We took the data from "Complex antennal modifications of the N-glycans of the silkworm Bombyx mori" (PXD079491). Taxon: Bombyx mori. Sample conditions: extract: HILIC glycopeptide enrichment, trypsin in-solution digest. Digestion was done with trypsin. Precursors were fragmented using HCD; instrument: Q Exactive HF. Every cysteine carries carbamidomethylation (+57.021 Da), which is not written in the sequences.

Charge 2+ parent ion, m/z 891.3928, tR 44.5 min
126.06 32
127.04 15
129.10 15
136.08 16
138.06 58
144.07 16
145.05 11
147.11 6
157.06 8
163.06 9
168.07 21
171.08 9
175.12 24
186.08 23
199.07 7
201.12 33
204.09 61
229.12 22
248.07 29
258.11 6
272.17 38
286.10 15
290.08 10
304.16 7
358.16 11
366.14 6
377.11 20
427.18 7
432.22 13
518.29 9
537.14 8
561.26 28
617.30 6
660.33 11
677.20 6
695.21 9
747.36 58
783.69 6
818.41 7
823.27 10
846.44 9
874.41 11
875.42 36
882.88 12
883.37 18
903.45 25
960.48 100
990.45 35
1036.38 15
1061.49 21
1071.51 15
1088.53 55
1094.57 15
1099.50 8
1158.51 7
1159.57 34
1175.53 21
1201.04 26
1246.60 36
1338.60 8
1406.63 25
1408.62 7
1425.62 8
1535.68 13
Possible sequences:
1. DLESYNANGGGGEGGEKK (good)
Theoretical neutral mass: 1780.7864 Da
Precursor error: -8.6 ppm
Protein: Mobility group protein 1B (100101161, Q1HQ86)
Taxon: Bombyx mori
Observed mass: 1780.771 Da
Order not fixed by the main ion series: D1-L2, S4-N8, G10-E13, G14-K17
Identified fragments: y1-H2O 129.10; imm. Y 136.08; y1 147.11; a2 201.12; b2 229.12; b3 358.16; b4-H2O 427.18; y5 518.29; y9 818.41; y10 875.42; y15-H2O 1406.63; y16-H2O 1535.68
Probably co-isolated: SCECSAQGGVSVEQER, 2+, precursor 891.89. Ions: y1 175.12; b2 248.07; y2 304.16; b3 377.11; y3 432.22; b4 537.14; y4 561.26; y5 660.33; b6 695.21; y6 747.36; b7 823.27; y7 846.44; y8 903.45; y9 960.48; b10 1036.38; y10 1088.53; y11 1159.57; y12 1246.60